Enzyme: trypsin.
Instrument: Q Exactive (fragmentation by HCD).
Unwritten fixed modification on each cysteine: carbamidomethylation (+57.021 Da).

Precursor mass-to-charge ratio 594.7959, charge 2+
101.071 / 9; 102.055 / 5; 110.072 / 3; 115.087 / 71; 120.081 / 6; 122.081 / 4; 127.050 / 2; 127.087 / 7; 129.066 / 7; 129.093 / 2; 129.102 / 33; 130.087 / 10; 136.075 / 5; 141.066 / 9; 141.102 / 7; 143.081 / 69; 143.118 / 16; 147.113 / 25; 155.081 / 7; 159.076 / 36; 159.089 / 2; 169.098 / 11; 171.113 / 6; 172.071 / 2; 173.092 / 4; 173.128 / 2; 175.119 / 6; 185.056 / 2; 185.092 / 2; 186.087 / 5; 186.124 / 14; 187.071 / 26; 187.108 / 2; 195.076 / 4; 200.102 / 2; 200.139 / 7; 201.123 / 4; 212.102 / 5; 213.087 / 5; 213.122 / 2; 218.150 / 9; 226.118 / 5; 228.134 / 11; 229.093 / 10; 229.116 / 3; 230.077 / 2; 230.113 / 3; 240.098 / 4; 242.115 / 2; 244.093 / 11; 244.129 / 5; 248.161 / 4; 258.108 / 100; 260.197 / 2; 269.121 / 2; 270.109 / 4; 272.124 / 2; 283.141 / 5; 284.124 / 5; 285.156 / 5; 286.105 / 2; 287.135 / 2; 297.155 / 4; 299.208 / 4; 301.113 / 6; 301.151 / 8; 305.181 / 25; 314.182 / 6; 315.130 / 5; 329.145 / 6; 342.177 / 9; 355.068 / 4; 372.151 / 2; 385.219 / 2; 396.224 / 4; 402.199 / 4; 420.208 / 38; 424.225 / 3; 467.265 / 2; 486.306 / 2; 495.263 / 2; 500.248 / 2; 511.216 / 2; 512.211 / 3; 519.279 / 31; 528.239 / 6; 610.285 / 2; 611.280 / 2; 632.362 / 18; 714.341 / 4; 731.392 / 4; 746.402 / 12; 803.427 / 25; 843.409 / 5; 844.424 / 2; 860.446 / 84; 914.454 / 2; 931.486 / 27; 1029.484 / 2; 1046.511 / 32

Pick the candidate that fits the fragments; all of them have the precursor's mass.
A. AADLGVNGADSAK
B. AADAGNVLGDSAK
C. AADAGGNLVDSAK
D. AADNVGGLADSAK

The answer is AADAGGNLVDSAK, option C.

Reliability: 99%
Labelled peaks: 147.113 (y1), 218.150 (y2), 305.181 (y3), 420.208 (y4), 519.279 (y5), 632.362 (y6), 746.402 (y7), 803.427 (y8), 860.446 (y9), 931.486 (y10), 1046.511 (y11), 143.081 (b2), 258.108 (b3), 329.145 (b4), 129.102 (y1-H2O), 130.087 (y1-NH3), 200.139 (y2-H2O), 201.123 (y2-NH3), 402.199 (y4-H2O), 914.454 (y10-NH3), 1029.484 (y11-NH3), 240.098 (b3-H2O), 115.087 (a2), 230.113 (a3), 301.151 (a4), 101.071 (int. AG-CO), 129.066 (int. AG), 141.066 (int. SA-H2O), 159.076 (int. SA), 172.071 (int. GN), 186.087 (int. AGG), 187.071 (int. AD), 228.134 (int. NL), 229.093 (int. GGN), 244.093 (int. DAG), 285.156 (int. GNL), 301.113 (int. DAGG), 315.130 (int. ADAG), 342.177 (int. GGNL)